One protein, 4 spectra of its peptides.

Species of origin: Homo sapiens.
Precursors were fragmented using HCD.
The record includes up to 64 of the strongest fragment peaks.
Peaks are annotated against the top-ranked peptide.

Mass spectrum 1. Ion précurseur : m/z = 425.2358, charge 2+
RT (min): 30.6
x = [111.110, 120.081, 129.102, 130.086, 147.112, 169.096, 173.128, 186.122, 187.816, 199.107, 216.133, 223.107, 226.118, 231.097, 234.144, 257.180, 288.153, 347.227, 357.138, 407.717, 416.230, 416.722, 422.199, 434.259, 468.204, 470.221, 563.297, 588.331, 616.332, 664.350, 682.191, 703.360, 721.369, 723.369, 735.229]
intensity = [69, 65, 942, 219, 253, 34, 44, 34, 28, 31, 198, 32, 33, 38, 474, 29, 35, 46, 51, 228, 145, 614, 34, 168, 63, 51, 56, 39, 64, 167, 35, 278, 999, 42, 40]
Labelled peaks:
  147.11 y1
  234.14 y2
  347.23 y3
  434.26 y4
  563.30 y5
  664.35 y6
  721.37 y7
  186.12 b2
  616.33 b6
  703.36 b7
  129.10 y1-H2O
  130.09 y1-NH3
  216.13 y2-H2O
  169.10 b2-NH3
  588.33 a6
  416.23 prec-H2O++
  416.72 prec-NH3++
  231.10 internal-TE
  288.15 internal-SIS
Call: KGTESISK, 99%

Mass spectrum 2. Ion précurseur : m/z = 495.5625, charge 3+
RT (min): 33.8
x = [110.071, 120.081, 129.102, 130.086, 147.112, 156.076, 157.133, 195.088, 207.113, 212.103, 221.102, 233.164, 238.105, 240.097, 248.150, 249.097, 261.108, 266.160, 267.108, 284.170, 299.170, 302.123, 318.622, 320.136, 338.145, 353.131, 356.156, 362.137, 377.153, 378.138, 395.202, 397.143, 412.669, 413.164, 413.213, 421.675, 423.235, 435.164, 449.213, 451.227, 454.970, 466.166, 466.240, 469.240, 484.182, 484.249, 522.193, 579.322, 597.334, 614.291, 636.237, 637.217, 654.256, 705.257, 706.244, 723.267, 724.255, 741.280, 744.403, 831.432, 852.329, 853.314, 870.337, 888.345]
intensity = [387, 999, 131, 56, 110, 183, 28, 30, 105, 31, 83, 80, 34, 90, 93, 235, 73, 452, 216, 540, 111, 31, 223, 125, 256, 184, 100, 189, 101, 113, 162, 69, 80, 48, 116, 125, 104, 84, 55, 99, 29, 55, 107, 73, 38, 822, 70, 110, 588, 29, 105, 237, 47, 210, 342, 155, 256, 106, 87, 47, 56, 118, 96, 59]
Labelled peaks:
  147.11 y1
  284.17 y2
  413.21 y3
  207.11 y3++
  484.25 y4
  597.33 y5
  299.17 y5++
  744.40 y6
  831.43 y7
  614.29 y11++
  741.28 b7
  888.35 b8
  129.10 y1-H2O
  130.09 y1-NH3
  266.16 y2-H2O
  395.20 y3-H2O
  466.24 y4-H2O
  579.32 y5-H2O
  240.10 b2-H2O
  377.15 b3-H2O
  378.14 b3-NH3
  435.16 b4-NH3
  522.19 b5-NH3
  261.11 b5-H2O++
  636.24 b6-H2O
  637.22 b6-NH3
  318.62 b6-H2O++
  723.27 b7-H2O
  724.26 b7-NH3
  362.14 b7-H2O++
  870.34 b8-H2O
  195.09 internal-HG
  249.10 internal-EH-H2O
  267.11 internal-EH
  320.14 internal-AEH-H2O
  338.15 internal-AEH
  397.14 internal-HGSD
  451.23 internal-LAEH
  110.07 imm(H)
  120.08 imm(F)
Call: QEHGSDSFLAEHK, 99%

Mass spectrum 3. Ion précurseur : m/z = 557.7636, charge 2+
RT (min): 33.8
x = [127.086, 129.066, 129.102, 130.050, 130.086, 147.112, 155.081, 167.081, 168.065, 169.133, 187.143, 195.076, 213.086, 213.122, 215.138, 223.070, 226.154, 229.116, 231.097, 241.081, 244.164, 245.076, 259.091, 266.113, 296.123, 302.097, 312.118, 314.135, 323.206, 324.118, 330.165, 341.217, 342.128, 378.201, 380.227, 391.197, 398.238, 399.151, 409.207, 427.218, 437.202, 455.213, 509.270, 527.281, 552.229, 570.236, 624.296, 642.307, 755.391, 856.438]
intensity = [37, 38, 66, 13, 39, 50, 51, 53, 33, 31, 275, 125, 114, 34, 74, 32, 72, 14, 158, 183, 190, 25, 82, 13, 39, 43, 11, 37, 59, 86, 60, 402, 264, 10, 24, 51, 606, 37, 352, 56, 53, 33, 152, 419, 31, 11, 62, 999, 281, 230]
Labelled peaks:
  147.11 y1
  244.16 y2
  341.22 y3
  398.24 y4
  527.28 y5
  642.31 y6
  755.39 y7
  378.20 y7++
  856.44 y8
  259.09 b2
  129.10 y1-H2O
  130.09 y1-NH3
  226.15 y2-H2O
  323.21 y3-H2O
  380.23 y4-H2O
  509.27 y5-H2O
  624.30 y6-H2O
  241.08 b2-H2O
  342.13 b3-H2O
  455.21 b4-H2O
  570.24 b5-H2O
  231.10 a2
  127.09 internal-GP-CO
  155.08 internal-GP
  187.14 internal-TL-CO
  215.14 internal-TL
  229.12 internal-LD
  245.08 internal-DE
  302.10 internal-DEG
  330.17 internal-TLD
  399.15 internal-DEGP
Call: EETLDEGPPK, 99%

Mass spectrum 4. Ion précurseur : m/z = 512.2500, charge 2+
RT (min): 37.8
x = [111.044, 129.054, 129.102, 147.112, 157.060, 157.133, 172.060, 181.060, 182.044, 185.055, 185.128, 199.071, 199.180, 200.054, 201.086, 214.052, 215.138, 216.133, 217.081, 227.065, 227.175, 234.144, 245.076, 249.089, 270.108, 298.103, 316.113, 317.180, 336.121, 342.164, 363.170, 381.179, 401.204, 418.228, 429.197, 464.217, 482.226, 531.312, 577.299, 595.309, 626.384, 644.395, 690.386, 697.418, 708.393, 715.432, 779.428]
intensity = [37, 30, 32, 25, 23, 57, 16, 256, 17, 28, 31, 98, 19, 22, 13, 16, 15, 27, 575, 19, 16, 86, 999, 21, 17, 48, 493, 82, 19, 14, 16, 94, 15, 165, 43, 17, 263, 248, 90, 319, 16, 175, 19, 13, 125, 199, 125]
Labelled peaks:
  147.11 y1
  234.14 y2
  381.18 y3
  482.23 y4
  595.31 y5
  708.39 y6
  779.43 y7
  245.08 b2
  316.11 b3
  429.20 b4
  129.10 y1-H2O
  216.13 y2-H2O
  317.18 y3-CH4SO
  363.17 y3-H2O
  418.23 y4-CH4SO
  464.22 y4-H2O
  531.31 y5-CH4SO
  577.30 y5-H2O
  644.40 y6-CH4SO
  690.39 y6-H2O
  715.43 y7-CH4SO
  227.07 b2-H2O
  298.10 b3-H2O
  217.08 a2
  401.20 a4
  157.13 internal-AL-CO
  185.13 internal-AL
  199.18 internal-LL-CO
  201.09 internal-EA
  215.14 internal-LT
  227.18 internal-LL
  249.09 internal-TM[Oxidation]
  336.12 internal-TM[Oxidation]S
Call: DEALLTM[Oxidation]SK, 90%

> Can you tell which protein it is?
Peptidyl-prolyl cis-trans isomerase FKBP3 (FKBP3, Q00688).

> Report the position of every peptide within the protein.
QEHGSDSFLAEHK (30-42), KGTESISK (73-80), EETLDEGPPK (101-110), DEALLTMSK (176-184).

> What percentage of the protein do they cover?
18% of the sequence (40 out of 224 residues).